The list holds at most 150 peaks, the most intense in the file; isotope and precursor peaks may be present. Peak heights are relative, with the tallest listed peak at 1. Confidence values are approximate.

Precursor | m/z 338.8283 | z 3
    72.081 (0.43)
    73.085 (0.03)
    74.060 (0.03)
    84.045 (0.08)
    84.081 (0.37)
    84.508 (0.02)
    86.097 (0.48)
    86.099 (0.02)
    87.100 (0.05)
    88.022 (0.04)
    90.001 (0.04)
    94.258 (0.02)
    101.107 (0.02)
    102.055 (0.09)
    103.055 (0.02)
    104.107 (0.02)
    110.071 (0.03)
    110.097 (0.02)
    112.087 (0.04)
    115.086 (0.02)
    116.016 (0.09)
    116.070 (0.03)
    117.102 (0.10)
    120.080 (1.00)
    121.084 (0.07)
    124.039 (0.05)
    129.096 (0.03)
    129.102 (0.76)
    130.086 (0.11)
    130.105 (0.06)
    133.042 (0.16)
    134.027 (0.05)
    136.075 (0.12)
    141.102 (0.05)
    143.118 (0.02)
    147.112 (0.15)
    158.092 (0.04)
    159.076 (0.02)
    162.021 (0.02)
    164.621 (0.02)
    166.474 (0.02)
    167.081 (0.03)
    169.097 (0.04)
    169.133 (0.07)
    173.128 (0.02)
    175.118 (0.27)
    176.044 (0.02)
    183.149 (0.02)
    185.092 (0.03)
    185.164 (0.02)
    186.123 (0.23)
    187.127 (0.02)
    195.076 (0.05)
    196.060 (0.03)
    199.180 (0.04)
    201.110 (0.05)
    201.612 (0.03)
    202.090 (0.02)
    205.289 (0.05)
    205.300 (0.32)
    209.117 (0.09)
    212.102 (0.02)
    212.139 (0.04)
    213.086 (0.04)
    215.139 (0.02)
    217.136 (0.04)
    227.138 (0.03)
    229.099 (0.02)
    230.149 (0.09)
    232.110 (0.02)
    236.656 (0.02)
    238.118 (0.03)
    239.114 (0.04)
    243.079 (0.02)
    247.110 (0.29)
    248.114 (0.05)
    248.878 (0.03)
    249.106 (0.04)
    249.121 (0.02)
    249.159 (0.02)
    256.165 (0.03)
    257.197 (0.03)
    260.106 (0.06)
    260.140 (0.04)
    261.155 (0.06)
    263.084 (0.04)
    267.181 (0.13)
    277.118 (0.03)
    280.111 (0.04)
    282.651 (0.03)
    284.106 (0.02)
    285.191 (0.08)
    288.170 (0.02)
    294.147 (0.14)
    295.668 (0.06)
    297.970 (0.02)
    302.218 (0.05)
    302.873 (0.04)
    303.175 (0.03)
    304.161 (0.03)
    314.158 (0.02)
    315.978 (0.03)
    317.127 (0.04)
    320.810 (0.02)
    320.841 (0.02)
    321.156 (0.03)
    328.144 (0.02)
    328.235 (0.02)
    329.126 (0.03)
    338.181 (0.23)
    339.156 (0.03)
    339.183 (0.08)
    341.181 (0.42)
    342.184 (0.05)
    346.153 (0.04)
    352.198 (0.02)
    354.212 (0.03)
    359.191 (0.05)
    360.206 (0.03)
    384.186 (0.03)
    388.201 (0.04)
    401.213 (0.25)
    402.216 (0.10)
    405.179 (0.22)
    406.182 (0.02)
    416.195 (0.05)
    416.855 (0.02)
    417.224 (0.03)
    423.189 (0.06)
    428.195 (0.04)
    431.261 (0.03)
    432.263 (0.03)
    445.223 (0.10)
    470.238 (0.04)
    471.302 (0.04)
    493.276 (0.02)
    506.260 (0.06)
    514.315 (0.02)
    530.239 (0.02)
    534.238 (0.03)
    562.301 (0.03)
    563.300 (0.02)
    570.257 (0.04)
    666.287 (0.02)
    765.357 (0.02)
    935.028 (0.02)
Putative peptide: GKVC[Carbamidomethyl]FEM[Oxidation]K (prob. 99%)
Formula: C43H71N11O13S2 | Backbone bonds with an ion: 6 of 7 | Source protein: Heterogeneous nuclear ribonucleoprotein U (Hnrnpu, Q8VEK3) | Position in protein: 308-315 | Precursor neutral mass: 1013.463 Da | Residues the ladder does not order: G1-K2
Interpreted peaks:
72.081,imm(V)
73.085,imm(V) M+1
74.060,y1++
84.045,imm(E-H2O)
84.081,imm(K-NH3)
101.107,imm(K)
102.055,imm(E)
120.080,imm(F)
121.084,imm(F) M+1
129.102,y1-H2O
130.086,y1-NH3
130.105,y1-H2O M+1
133.042,imm(C(cam))
147.112,y1
169.097,b2-NH3
186.123,b2
187.127,b2 M+1
230.149,y2-CH4SO
257.197,a3
267.181,b3-H2O
277.118,y2-NH3
285.191,b3
294.147,y2
359.191,y3-CH4SO
388.201,int(KVC[Carbamidomethyl])
405.179,y3-H2O
406.182,y3-H2O M+1
417.224,a4
423.189,y3
428.195,b4-NH3
445.223,b4
506.260,y4-CH4SO
570.257,y4
666.287,y5-CH4SO
765.357,y6-CH4SO

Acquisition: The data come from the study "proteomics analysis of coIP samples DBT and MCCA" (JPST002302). organism=Mus musculus. Sample conditions: genotype: wild type; treatment: anti-MCCA antibody pull-down. Digest: trypsin. Tandem mass spectra were obtained on Q Exactive by means of HCD fragmentation.